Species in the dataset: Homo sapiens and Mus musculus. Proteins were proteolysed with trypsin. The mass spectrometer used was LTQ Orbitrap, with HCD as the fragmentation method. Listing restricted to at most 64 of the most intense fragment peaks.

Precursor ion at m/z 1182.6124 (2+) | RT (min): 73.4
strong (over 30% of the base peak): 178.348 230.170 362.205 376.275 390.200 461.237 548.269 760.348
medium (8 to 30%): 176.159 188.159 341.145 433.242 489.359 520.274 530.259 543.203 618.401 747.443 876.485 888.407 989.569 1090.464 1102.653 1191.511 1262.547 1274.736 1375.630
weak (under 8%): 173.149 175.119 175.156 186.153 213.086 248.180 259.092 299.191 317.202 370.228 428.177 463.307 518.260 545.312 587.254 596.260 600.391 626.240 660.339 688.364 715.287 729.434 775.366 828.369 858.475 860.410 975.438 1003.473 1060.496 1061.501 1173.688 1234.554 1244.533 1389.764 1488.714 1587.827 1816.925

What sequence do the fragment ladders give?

The precursor at m/z 1182.6124, charge 2+, has a neutral mass of 2363.210 Da.

y series from the C-terminal end, starting value H2O + H+ (19.018):
y1 376.275: +357.257 = K(+229.16)
y2 489.359: +113.084 = L/I
y3 618.401: +129.042 = E
y4 747.443: +129.042 = E
y5 876.485: +129.042 = E
y6 989.569: +113.084 = L/I
y7 1102.653: +113.084 = L/I
y8 1173.688: +71.035 = A
y9 1274.736: +101.048 = T
y10 1389.764: +115.028 = D
y(n) 1816.925: +427.161 = a gap (residues unknown)
How far from the last y ion to MH+? 547.29 = a gap (residues unknown)

The b-ion series, read from the N-terminus, with a start of 1.007 (one proton):
b1 390.200: +389.193 = C(+57.02) with the terminal +229.16
b2 461.237: +71.037 = A
b3 548.269: +87.032 = S
b5 760.348: +212.079 = tentatively D + P, order unknown
b6 888.407: +128.059 = Q
b7 975.438: +87.031 = S
b8 1090.464: +115.026 = D
b9 1191.511: +101.047 = T
b10 1262.547: +71.036 = A
b11 1375.630: +113.083 = L/I
b12 1488.714: +113.084 = L/I

So far the sequence reads (tmt)-C(cam)AS[212.079]QSDTALLEEELK(tmt), with masses in place of the unread parts. Any L could be I.

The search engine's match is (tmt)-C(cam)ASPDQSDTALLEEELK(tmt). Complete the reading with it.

PD weighs 212.080, for the gap of 212.079.
The whole peptide comes to 2363.193 Da, against 2363.210 measured.

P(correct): 0.90
Fragment annotation: tag ion at 230.170 | b1 at 390.200 | b3 at 548.269 | b5 at 760.348 | y1 at 376.275 | b2 at 461.237 | a1 at 362.205 | y2 at 489.359 | b8 at 1090.464 | a3 at 520.274 | a2 at 433.242 | y6 at 989.569 | y3 at 618.401 | y4 at 747.443 | b10 at 1262.547 | y5 at 876.485 | b6 at 888.407 | y7 at 1102.653 | b11 at 1375.630 | internal PDQ at 341.145 | b9 at 1191.511 | internal PDQSD at 543.203 | y9 at 1274.736 | b3-H2O at 530.259 | internal PD at 213.086 | y8 at 1173.688 | a10 at 1234.554 | y14 at 1816.925 | y5-H2O at 858.475 | b7 at 975.438 | a6 at 860.410 | y4-H2O at 729.434 | b10-H2O at 1244.533 | y3-H2O at 600.391 | b12 at 1488.714 | y12-NH3 at 1587.827 | internal SPDQ at 428.177 | internal EE at 259.092 | y10 at 1389.764